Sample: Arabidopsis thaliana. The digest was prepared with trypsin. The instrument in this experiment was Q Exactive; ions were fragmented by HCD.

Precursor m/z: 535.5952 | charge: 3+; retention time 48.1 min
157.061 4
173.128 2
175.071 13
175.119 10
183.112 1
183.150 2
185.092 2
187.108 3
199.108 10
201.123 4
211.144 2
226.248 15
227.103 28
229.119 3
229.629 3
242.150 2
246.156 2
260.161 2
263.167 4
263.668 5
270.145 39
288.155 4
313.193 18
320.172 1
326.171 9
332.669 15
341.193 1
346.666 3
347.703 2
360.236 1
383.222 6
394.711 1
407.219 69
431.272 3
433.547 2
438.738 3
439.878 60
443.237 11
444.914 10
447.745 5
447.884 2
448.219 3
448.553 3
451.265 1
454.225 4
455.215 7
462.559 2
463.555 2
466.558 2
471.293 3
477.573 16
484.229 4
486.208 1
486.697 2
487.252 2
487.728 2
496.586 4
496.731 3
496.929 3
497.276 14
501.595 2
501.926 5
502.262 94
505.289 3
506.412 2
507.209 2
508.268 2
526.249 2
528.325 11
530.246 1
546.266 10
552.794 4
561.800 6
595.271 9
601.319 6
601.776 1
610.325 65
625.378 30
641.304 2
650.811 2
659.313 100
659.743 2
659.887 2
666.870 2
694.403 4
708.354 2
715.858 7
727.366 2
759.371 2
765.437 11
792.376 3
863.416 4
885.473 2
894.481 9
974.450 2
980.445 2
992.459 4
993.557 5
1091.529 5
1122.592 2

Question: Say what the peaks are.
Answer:
175.12  y1
360.24  y3
431.27  y4
528.33  y5
625.38  y6
313.19  y6++
792.38  y7
863.42  y8
992.46  y9
496.73  y9++
1091.53  y10
546.27  y10++
659.31  y12++
439.88  y12+++
715.86  y13++
477.57  y13+++
759.37  y14++
175.07  b2
288.16  b3
694.40  y7-H3PO4
347.70  y7-H3PO4++
765.44  y8-H3PO4
383.22  y8-H3PO4++
894.48  y9-H3PO4
974.45  y9-H2O
447.75  y9-H3PO4++
487.73  y9-H2O++
497.28  y10-H3PO4++
1122.59  y11-H3PO4
561.80  y11-H3PO4++
601.78  y11-H2O++
610.33  y12-H3PO4++
666.87  y13-H3PO4++
157.06  b2-H2O
270.15  b3-H2O
260.16  a3
173.13  int. SL-CO
183.11  int. SL-H2O
183.15  int. LP-CO
199.11  int. PE-CO
201.12  int. SL
211.14  int. LP
227.10  int. PE
229.12  int. EV
326.17  int. PEV
451.27  int. PPAGK
455.22  int. PEVE
526.25  int. PEVEA

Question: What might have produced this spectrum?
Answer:
* SSLPEVEAS(ph)PPAGKR (prob. 99%)